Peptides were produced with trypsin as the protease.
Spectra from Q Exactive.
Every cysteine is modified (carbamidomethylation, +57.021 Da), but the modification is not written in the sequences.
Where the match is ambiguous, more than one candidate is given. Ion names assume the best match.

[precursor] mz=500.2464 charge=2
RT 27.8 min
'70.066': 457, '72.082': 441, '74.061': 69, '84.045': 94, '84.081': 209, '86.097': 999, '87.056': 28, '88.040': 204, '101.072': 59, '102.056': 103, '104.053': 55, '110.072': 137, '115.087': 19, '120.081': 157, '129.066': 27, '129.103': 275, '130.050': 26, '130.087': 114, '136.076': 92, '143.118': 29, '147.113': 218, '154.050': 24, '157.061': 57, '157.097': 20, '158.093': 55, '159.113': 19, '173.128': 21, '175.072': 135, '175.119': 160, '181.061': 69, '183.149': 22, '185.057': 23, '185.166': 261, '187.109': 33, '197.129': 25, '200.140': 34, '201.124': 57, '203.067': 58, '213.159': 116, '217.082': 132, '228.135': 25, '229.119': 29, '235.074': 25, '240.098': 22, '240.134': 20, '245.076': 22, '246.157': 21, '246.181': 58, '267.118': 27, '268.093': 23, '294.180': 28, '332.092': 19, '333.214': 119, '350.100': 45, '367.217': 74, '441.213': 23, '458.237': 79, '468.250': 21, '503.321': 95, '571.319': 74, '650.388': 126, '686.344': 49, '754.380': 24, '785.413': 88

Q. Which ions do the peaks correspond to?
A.
m/z 72.08: Imm-V
m/z 84.08: Imm-K-NH3
m/z 86.10: Imm-L/I
m/z 88.04: a1
m/z 104.05: Imm-M
m/z 120.08: Imm-F
m/z 129.10: y1-H2O
m/z 130.09: y1-NH3
m/z 147.11: y1
m/z 159.11: int. SV-CO
m/z 173.13: int. IS-CO
m/z 175.07: a2
m/z 185.06: b2-H2O
m/z 187.11: int. SV
m/z 201.12: int. IS
m/z 203.07: b2
m/z 235.07: int. SM[+15.9949]
m/z 246.18: y2
m/z 332.09: b3-H2O
m/z 333.21: y3
m/z 350.10: b3
m/z 468.25: p-CH4SO^2
m/z 503.32: y5
m/z 650.39: y6

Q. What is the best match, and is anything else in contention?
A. DSM[+15.9949]FGISVK
How sure: firm

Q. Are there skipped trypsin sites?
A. It has none.

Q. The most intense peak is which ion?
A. The signal at m/z 86.097 corresponds to Imm-L/I, namely the immonium ion of leucine or isoleucine.